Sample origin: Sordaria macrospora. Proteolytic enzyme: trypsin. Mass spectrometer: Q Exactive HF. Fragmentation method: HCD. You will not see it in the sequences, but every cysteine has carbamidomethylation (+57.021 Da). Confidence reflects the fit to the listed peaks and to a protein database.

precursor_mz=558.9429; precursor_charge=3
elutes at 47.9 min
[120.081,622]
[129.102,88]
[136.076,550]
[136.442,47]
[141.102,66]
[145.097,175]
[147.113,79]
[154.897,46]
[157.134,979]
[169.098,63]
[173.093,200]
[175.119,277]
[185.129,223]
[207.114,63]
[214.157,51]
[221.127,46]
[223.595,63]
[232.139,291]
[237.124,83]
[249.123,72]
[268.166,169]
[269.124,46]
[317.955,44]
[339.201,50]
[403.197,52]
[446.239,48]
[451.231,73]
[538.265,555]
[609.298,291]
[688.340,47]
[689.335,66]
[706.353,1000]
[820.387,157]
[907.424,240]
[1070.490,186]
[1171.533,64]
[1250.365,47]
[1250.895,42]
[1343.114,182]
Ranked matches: {"AITAFTYSNPASFER": "99%"}
PTMs: none | Elemental formula: C76H111N19O24 | Matched intensity: 84% | Bond coverage: 10 of 14 | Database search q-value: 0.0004 | Protein: Glutamine synthetase (SMACR_07837, A0A8S8ZSJ5) | Order taken from the database: A1-I2, T3-F5, F13-E14
Fragment ions: 706.353 y6, 157.134 a2, 120.081 immonium F, 538.265 y4, 136.076 immonium Y, 609.298 y5, 175.119 y1, 907.424 y8, 185.129 b2, 173.093 int TA, 1070.490 y9, 145.097 int TA-CO, 268.166 b3-H2O, 820.387 y7, 451.231 y3, 249.123 int FT, 141.102 int PA-CO, 689.335 y6-NH3, 1171.533 y10, 169.098 int PA, 403.197 int PASF, 339.201 b4-H2O, 688.340 y6-H2O, 221.127 int FT-CO